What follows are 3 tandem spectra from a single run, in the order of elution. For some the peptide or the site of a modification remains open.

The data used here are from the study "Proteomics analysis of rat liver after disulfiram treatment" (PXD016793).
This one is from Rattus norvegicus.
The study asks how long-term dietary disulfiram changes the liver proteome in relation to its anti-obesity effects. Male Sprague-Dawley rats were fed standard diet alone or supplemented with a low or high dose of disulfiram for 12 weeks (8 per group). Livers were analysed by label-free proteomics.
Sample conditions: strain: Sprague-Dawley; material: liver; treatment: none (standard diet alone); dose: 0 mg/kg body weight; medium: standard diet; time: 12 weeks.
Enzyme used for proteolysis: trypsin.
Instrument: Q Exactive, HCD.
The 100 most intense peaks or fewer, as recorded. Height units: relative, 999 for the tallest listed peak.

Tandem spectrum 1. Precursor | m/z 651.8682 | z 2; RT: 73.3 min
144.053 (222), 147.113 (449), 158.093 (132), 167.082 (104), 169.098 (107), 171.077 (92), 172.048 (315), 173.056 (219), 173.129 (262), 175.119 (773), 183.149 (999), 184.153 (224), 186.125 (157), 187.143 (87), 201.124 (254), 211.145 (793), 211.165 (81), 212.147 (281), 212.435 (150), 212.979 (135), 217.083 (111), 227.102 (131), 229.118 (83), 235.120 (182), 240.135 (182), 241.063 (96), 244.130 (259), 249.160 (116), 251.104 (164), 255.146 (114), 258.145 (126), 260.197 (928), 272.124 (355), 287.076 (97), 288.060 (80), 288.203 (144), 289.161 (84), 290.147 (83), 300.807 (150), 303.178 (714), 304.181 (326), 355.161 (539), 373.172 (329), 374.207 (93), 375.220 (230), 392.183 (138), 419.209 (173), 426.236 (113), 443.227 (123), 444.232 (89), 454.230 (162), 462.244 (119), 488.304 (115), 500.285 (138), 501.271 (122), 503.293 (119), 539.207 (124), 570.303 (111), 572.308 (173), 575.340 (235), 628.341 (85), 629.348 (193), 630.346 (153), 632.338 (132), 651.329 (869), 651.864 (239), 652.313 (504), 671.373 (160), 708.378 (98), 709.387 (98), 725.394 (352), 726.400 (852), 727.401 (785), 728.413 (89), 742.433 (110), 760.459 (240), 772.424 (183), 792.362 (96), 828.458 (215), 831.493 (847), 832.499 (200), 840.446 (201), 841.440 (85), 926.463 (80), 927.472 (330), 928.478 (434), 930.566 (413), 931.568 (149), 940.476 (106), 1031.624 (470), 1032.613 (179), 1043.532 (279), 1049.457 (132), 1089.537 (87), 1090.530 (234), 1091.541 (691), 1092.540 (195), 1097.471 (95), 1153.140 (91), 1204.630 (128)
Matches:
  DGVTVAK[Carbamidomethyl]SIDLK | 0.75
  other | 0.25
Observed mass: 1301.722 Da
Fragment annotation:
147.113 → y1+
173.056 → b2+
240.135 → internal-GVT-H2O
244.130 → a3+
258.145 → internal-GVT
260.197 → y2+
272.124 → b3+
355.161 → b4-H2O+
373.172 → b4+
375.220 → y3+
454.230 → b5-H2O+
488.304 → y4+
570.303 → b11-NH3++
575.340 → y5+
651.864 → precursor++
742.433 → y6-H2O+
760.459 → y6+
831.493 → y7+
832.499 → y7+ M+1
930.566 → y8+
931.568 → y8+ M+1
1031.624 → y9+
1043.532 → b10+

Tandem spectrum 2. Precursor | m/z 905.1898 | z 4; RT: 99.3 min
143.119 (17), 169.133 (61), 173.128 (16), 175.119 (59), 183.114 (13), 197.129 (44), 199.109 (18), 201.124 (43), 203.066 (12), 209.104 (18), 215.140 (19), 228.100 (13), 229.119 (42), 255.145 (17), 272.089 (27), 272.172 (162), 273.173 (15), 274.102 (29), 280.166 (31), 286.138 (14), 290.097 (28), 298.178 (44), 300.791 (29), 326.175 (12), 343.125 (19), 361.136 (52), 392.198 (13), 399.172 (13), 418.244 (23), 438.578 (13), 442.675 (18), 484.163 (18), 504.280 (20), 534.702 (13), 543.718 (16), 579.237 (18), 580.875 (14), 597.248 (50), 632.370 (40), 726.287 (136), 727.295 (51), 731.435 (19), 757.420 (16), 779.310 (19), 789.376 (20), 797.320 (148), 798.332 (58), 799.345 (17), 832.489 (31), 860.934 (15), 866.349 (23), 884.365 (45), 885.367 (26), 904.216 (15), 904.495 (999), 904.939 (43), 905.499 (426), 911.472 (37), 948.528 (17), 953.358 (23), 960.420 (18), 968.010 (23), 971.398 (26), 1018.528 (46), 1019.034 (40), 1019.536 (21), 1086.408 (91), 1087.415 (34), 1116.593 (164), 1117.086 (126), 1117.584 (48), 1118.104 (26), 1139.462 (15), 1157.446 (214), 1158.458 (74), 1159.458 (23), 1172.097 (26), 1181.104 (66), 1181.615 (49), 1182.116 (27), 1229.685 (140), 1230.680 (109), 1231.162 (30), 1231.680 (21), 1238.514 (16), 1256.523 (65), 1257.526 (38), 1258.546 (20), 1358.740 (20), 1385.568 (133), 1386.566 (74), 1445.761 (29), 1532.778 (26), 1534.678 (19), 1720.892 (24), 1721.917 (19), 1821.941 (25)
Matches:
  HAC[Carbamidomethyl]DLEASSDAVEPVTLTSTSSEPGKDTVTISGVR via the M+1 peak | 0.99
Elemental formula: C149H246N42O60S | Observed mass: 3616.730 Da (M+1 peak) | Residues the ladder does not order: H1-A2, C3-D4, P14-V15, S19-T20, P24-D27, T30-I31, S32-V34
Fragment annotation:
169.133 → internal-PV-CO
173.128 → internal-VT-CO
175.119 → y1+
183.114 → internal-VT-H2O
197.129 → internal-PV
201.124 → internal-VT
203.066 → internal-SD
209.104 → b2+
215.140 → internal-TL
229.119 → internal-DL
272.089 → internal-SSD-H2O
274.102 → internal-SDA
280.166 → internal-PVT-H2O
286.138 → internal-DAV
290.097 → internal-SSD
298.178 → internal-PVT
361.136 → internal-ASSD
399.172 → b7++
418.244 → y4+
442.675 → b8++
484.163 → b4+
534.702 → b10-H2O++
543.718 → b10++
579.237 → b11++
597.248 → b5+
632.370 → y6+
726.287 → b6+
727.295 → b6+ M+1
731.435 → y7+
779.310 → b7-H2O+
797.320 → b7+
832.489 → y8+
860.934 → y17++
866.349 → b8-H2O+
884.365 → b8+
885.367 → b8+ M+1
904.939 → precursor++++
911.472 → y18++
968.010 → y19++
971.398 → b9+
1018.528 → y20++
1019.034 → y20++ M+1
1019.536 → y20++ M+2
1086.408 → b10+
1087.415 → b10+ M+1
1116.593 → y22++
1117.086 → y22++ M+1
1117.584 → y22++ M+2
1139.462 → b11-H2O+
1157.446 → b11+
1158.458 → b11+ M+1
1159.458 → b11+ M+2
1172.097 → y23-H2O++
1181.104 → y23++
1181.615 → y23++ M+1
1182.116 → y23++ M+2
1229.685 → y12+
1230.680 → y12+ M+1
1231.680 → y12+ M+2
1238.514 → b12-H2O+
1256.523 → b12+
1257.526 → b12+ M+1
1358.740 → y13+
1385.568 → b13+
1386.566 → b13+ M+1
1445.761 → y14+
1532.778 → y15+
1534.678 → b30-H2O++
1720.892 → y17+
1821.941 → y18+

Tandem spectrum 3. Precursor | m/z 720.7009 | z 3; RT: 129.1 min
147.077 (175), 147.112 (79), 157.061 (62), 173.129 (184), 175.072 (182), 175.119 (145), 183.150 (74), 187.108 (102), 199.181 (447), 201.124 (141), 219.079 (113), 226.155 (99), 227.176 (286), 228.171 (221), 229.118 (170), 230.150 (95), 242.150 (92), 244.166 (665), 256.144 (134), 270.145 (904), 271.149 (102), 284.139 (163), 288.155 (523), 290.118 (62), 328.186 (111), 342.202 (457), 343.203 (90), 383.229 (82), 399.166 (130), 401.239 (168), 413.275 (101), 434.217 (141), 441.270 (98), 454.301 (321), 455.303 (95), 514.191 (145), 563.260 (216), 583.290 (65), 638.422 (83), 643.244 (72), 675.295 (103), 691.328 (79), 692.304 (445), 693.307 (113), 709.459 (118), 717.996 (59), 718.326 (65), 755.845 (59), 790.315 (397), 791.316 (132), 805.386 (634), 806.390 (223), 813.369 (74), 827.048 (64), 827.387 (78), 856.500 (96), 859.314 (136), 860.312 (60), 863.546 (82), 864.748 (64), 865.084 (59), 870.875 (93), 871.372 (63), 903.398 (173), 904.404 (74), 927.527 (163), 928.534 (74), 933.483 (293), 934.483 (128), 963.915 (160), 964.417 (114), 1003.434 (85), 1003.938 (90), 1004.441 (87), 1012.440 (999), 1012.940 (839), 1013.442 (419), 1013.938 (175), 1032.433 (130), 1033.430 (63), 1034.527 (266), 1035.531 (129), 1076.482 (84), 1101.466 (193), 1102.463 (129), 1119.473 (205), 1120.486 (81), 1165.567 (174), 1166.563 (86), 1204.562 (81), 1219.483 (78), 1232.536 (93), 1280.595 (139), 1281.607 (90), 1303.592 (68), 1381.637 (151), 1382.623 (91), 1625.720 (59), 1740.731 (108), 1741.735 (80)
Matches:
  RGTDEC[Carbamidomethyl]AIESIAM[Oxidation]AAIPIPK via the M+1 peak | 0.99
Elemental formula: C91H155N25O31S2 | Observed mass: 2159.081 Da (M+1 peak) | Residues the ladder does not order: R1-A7, A15-I16, P17-I18
Fragment annotation:
147.112 → y1+
226.155 → y2-H2O+
244.166 → y2+
454.301 → y4+
455.303 → y4+ M+1
638.422 → y6+
709.459 → y7+
790.315 → b7+
791.316 → b7+ M+1
856.500 → y8+
903.398 → b8+
904.404 → b8+ M+1
927.527 → y9+
928.534 → y9+ M+1
1004.441 → a9+
1032.433 → b9+
1033.430 → b9+ M+1
1101.466 → b10-H2O+
1102.463 → b10-H2O+ M+1
1119.473 → b10+
1120.486 → b10+ M+1
1303.592 → b12+